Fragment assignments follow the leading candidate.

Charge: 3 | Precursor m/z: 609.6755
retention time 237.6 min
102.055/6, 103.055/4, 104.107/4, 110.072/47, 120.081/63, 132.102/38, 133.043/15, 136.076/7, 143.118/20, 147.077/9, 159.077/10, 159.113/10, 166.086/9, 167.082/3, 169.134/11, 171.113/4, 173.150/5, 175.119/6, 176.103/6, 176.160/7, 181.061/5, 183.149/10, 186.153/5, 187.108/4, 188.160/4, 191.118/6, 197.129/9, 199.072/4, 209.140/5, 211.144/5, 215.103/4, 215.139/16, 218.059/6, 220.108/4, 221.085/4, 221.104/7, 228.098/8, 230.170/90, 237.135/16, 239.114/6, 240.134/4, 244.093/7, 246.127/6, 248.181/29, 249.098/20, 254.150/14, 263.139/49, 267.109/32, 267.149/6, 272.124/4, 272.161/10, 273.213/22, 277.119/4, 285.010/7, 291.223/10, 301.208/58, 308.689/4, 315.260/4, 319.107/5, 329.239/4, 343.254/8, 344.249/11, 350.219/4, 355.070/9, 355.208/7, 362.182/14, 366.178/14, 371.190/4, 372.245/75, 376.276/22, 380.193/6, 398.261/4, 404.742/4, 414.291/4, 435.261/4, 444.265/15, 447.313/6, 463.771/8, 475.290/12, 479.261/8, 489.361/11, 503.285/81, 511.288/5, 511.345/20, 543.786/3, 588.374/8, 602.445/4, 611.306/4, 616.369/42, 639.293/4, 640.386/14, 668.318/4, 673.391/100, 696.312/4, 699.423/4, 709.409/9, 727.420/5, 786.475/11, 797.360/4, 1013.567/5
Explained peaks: 132.10: y1; 511.29: y4; 301.21: b1; 372.25: b2; 503.29: b3; 616.37: b4; 673.39: b5; 786.48: b6; 273.21: a1; 344.25: a2; 475.29: a3; 588.37: a4; 254.15: int(GIT-H2O); 272.16: int(GIT); 319.11: int(TGC[Carbamidomethyl]); 350.22: int(LVH); 362.18: int(HEI-H2O); 366.18: int(VHE); 380.19: int(HEI); 479.26: int(LVHE); 102.06: imm. E; 110.07: imm. H; 133.04: imm. C(cam); 230.17: cleaved tag
Peptide call: [TMT6plex]-AAMLGITGC[Carbamidomethyl]LVHEIL
Estimated confidence: 50%
Runners-up: [TMT6plex]-AAMLGITGC[Carbamidomethyl]LVHELL (50%)
Mass alone cannot separate the I and L versions.

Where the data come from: The sample comes from Emiliania huxleyi. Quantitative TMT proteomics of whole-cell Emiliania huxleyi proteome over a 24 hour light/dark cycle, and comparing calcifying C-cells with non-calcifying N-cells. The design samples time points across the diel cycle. Peptides were generated by digestion with trypsin. The peptide ions were fragmented by HCD; the mass spectrometer was Q Exactive HF.